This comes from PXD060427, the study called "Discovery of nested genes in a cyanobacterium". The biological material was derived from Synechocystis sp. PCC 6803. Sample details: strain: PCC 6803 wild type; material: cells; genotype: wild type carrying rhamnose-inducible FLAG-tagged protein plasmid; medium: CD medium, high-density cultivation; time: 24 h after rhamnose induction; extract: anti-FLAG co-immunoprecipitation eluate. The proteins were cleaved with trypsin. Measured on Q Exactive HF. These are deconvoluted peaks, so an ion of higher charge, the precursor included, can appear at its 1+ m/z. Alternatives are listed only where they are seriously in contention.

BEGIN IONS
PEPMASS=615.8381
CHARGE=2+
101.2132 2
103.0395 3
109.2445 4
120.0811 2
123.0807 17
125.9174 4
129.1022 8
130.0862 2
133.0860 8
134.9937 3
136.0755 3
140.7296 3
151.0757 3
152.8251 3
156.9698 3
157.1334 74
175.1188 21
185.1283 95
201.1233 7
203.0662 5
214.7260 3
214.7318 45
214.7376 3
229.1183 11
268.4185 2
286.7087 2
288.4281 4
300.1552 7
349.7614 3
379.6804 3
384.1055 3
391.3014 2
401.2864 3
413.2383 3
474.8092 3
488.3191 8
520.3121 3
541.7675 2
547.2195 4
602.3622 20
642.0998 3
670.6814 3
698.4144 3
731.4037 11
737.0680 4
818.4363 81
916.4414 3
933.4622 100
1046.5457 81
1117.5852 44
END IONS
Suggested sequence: IALDSENSLIR - near certain
Elemental formula: C52H91N15O19
Mass error: +0.1 ppm
Bonds covered: 9 of 10
Protein match: Sll1663 protein (sll1663, P72807)
Protein positions: 139-149
Fragment assignments: {"a2": 157.1334, "y1": 175.1188, "b2": 185.1283, "SL internal": 201.1233, "DS internal": 203.0662, "LD internal": 229.1183, "ALD internal": 300.1552, "y3": 401.2864, "b4": 413.2383, "y4": 488.3191, "y5": 602.3622, "y6": 731.4037, "y7": 818.4363, "y8-NH3": 916.4414, "y8": 933.4622, "y9": 1046.5457, "y10": 1117.5852}